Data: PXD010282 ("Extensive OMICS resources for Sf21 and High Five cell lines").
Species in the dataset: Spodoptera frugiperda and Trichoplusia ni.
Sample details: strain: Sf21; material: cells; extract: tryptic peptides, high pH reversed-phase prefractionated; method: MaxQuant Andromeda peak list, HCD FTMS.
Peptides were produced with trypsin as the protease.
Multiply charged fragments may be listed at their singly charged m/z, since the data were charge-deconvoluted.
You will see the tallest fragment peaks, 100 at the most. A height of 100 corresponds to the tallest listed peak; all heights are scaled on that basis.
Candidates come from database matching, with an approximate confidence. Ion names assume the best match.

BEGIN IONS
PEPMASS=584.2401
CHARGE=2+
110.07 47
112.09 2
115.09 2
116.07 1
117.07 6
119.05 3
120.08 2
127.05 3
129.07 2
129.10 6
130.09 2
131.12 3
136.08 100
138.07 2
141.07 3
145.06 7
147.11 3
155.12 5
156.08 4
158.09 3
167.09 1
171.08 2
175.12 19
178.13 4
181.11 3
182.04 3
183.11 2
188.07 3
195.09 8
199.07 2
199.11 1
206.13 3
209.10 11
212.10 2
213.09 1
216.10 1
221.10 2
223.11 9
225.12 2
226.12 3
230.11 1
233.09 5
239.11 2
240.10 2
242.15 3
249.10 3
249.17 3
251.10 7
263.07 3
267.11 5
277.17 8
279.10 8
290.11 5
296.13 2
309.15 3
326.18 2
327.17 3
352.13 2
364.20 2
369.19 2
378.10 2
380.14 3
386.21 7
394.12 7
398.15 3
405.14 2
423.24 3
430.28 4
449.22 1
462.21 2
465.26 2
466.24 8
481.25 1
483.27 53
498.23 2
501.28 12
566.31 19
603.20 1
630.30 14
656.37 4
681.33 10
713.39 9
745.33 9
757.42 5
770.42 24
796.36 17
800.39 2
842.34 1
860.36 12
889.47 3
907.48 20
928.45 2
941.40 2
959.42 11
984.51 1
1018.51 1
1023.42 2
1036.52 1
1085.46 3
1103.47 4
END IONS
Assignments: 175.12: y1; 386.21: y3; 483.27: y4; 630.30: y5; 745.33: y6; 860.36: y7; 1023.42: y8; 145.06: b2; 158.09: y1-NH3; 369.19: y3-NH3; 465.26: y4-H2O; 466.24: y4-NH3; 566.31: y5-CH4SO; 681.33: y6-CH4SO; 796.36: y7-CH4SO; 842.34: y7-H2O; 959.42: y8-CH4SO; 127.05: b2-H2O; 290.11: b3-H2O; 405.14: b4-H2O; 117.07: a2; 309.15: PPN internal; 378.10: DDM[Oxidation] internal; 394.12: YDD internal; 112.09: R-NH3 immonium; 136.08: Y immonium
Possible identities:
#1 GSYDDM[Oxidation]PPNR - 99%
Calculated monoisotopic mass: 1166.4662 Da; Measured neutral mass: 1166.466 Da; Order not shown by the fragments: G1-S2, P8-N9